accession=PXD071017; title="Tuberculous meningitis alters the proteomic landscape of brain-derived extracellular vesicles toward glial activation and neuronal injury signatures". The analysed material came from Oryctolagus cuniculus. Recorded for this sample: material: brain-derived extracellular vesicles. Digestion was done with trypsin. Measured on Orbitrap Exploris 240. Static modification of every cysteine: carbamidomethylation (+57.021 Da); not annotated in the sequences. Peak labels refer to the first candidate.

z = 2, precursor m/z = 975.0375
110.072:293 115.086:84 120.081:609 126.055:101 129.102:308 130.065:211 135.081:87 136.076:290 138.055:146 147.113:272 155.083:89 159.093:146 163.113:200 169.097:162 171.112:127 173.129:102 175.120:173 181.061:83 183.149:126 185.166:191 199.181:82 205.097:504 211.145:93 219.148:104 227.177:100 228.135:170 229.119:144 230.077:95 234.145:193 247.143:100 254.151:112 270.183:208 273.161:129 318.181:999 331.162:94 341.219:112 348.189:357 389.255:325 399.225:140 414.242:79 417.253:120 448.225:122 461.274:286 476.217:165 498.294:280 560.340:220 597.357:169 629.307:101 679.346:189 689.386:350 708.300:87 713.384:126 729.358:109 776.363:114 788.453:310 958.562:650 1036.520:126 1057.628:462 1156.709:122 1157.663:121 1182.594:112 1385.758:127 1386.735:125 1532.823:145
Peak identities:
mz,ion
147.113,y1 +K
234.145,y2 +S
348.189,y3 +N
461.274,y4 +I
560.340,y5 +V
689.386,y6 +E
788.453,y7 +V
958.562,y9 +GI
1057.628,y10 +V
1156.709,y11 +V
1385.758,y13 +DN
1532.823,y14 +F
205.097,b2 +FG
318.181,b3 +L
417.253,b4 +V
679.346,b6 +FD
129.102,y1-H2O
331.162,y3-NH3
776.363,b7-NH3
389.255,a4
171.112,int. GL
219.148,int. VF-CO
228.135,int. IN
229.119,int. VE
230.077,int. DN
247.143,int. VF
270.183,int. GLV
399.225,int. GIVE
476.217,int. VFDN
120.081,imm. F
First choice: FGLVFDNVVGIVEVINSK - 0.99
Chemical formula: C91H145N21O26; Calculated monoisotopic mass: 1948.0670 Da; Error: -3.3 ppm; Intensity explained: 63%; Bonds covered: 15 of 17; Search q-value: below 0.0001; Species: Oryctolagus cuniculus; Residues whose order the peaks leave open: F1-G2, G10-I11